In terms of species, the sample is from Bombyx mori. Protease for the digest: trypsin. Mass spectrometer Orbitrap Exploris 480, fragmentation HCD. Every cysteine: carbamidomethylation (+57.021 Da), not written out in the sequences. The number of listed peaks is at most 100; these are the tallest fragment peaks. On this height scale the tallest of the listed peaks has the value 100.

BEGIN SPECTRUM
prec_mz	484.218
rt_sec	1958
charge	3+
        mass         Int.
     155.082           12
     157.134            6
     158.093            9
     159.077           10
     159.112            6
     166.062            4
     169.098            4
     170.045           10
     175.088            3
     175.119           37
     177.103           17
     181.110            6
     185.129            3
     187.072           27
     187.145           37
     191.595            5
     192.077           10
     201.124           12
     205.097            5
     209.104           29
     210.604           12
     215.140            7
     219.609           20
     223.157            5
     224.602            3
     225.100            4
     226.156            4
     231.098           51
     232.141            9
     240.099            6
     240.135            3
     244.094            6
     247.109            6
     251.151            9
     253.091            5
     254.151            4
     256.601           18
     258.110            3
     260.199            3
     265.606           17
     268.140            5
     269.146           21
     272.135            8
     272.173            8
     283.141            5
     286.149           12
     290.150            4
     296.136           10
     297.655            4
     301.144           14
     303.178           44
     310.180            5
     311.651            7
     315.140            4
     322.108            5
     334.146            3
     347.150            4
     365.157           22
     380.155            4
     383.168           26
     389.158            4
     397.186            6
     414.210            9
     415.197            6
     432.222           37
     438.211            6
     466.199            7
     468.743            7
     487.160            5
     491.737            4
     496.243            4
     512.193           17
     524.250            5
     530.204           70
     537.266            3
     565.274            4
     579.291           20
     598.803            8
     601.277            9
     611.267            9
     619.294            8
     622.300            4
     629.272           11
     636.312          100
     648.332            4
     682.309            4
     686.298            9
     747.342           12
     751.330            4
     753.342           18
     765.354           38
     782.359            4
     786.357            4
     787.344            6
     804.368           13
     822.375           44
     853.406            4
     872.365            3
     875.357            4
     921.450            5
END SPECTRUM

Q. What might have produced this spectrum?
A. AHSSM[+15.9949]VGEGFEQR
Certainty: 99%
Alternatives: nothing close

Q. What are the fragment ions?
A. 158.093 is y1-NH3+ | 159.077 is internal GE-CO | 175.119 is y1+ | 177.103 is internal GF-CO | 181.110 is a2+ | 187.072 is internal GE | 205.097 is internal GF | 209.104 is b2+ | 225.100 is internal HS | 240.099 is internal EQ-H2O | 244.094 is internal GEG | 256.601 is b5-H2O++ | 258.110 is internal EQ | 265.606 is b5++ | 268.140 is a3+ | 286.149 is y2-NH3+ | 290.150 is y4++ | 296.136 is b3+ | 303.178 is y2+ | 315.140 is b6++ | 322.108 is internal SSM[+15.9949] | 334.146 is internal SM[+15.9949]V | 365.157 is b4-H2O+ | 383.168 is b4+ | 414.210 is y3-H2O+ | 415.197 is y3-NH3+ | 432.222 is y3+ | 512.193 is b5-H2O+ | 530.204 is b5+ | 565.274 is b6-CH4SO+ | 579.291 is y4+ | 601.277 is a6+ | 611.267 is b6-H2O+ | 622.300 is b7-CH4SO+ | 629.272 is b6+ | 636.312 is y5+ | 686.298 is b7+ | 747.342 is y6-H2O+ | 765.354 is y6+ | 804.368 is y7-H2O+ | 822.375 is y7+ | 872.365 is b9+ | 921.450 is y8+